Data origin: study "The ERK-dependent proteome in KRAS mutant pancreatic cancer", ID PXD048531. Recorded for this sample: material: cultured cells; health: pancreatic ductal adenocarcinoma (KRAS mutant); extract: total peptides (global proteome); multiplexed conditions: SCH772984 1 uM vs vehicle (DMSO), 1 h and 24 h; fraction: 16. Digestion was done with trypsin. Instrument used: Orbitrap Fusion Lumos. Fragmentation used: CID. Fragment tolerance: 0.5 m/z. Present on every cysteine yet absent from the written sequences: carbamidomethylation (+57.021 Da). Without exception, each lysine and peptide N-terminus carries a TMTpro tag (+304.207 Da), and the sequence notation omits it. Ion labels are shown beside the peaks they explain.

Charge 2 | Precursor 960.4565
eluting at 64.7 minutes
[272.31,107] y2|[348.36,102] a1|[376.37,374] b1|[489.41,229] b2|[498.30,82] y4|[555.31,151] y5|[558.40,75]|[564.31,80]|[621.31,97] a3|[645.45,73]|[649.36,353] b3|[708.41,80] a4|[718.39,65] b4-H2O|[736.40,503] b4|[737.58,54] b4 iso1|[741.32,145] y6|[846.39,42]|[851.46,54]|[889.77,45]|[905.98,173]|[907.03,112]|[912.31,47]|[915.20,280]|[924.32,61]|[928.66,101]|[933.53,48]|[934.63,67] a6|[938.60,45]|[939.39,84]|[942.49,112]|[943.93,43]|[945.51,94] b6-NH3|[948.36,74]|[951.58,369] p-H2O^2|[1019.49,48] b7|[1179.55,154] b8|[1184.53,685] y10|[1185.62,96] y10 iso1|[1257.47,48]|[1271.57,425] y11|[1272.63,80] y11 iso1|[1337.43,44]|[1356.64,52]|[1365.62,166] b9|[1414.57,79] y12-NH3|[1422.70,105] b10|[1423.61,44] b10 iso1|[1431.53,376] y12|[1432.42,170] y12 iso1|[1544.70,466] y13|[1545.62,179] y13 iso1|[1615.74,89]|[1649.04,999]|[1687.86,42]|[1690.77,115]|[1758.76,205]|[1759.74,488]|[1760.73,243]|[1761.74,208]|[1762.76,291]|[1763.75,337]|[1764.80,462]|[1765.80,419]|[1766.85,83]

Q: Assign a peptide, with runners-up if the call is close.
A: ALCSPEGCWGPEPR (confidence 0.99)

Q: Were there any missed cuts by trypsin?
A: No missed cleavages.

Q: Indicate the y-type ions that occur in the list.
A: y2, y4, y5, y6, y10, y11, y12 and y13.